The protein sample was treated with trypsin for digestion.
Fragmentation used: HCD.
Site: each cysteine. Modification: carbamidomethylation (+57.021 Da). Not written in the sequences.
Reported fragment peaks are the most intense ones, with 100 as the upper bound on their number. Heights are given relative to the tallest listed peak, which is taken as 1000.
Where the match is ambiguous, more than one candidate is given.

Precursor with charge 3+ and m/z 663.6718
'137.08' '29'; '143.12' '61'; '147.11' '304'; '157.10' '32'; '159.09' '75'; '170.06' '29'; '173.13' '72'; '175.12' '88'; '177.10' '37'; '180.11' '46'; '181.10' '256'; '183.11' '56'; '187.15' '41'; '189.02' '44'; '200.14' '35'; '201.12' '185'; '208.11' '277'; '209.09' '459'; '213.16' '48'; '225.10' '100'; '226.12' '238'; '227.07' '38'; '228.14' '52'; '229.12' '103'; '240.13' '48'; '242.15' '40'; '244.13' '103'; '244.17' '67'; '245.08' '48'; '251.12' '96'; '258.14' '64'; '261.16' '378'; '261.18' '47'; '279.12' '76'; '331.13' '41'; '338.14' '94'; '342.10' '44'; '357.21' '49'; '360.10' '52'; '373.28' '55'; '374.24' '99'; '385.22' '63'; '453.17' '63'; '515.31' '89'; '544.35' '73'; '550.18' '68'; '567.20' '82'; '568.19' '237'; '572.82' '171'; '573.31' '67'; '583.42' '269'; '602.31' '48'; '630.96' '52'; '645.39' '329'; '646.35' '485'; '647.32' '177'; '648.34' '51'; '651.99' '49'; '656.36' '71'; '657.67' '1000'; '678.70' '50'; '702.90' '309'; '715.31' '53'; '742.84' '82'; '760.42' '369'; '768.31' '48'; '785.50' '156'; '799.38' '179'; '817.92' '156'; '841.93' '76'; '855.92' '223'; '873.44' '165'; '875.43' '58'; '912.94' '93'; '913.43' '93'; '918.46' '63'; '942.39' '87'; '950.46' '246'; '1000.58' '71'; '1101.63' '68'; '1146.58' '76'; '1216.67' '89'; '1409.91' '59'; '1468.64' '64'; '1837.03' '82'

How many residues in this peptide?
17 residues long.

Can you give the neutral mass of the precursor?
From (m/z − 1.00728) × 3 we get 1987.994 Da.

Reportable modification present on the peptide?
Yes, deamidation on N11.

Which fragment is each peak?
147.11,y1 +K
261.16,y2 +N
374.24,y3 +L
244.17,y4^2+ +I
544.35,y5 +G
645.39,y6 +T
760.42,y7 +N[+0.9840]
515.31,y9^2+ +RL
572.82,y10^2+ +D
646.35,y11^2+ +F
702.90,y12^2+ +L
817.92,y14^2+ +DD
226.12,b2 +QP
244.13,y2-17
357.21,y3-17
873.44,y15-18^2+
208.11,b2-18
209.09,b2-17
338.14,b3-17
453.17,b4-17
567.20,b5-18
568.19,b5-17
942.39,b8-18
742.84,b13-18^2+
799.38,b14-18^2+
855.92,b15-18^2+
912.94,b16-18^2+
913.43,b16-17^2+
657.67,precursor-18^3+
200.14,int. LN-28
201.12,int. DL-28
227.07,int. ED-18
228.14,int. LN
229.12,int. DL
245.08,int. ED
342.10,int. EDD-18
360.10,int. EDD
385.22,int. DRL

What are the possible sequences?
* QPEDDLFDRLN[+0.9840]TGILNK (confidence 0.99)

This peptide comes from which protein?
DNA topoisomerase 1 (TOP1, P11387), residues 559 to 575.

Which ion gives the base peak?
The identity of the m/z 657.67 peak is precursor-18^3+: the whole peptide after loss of water.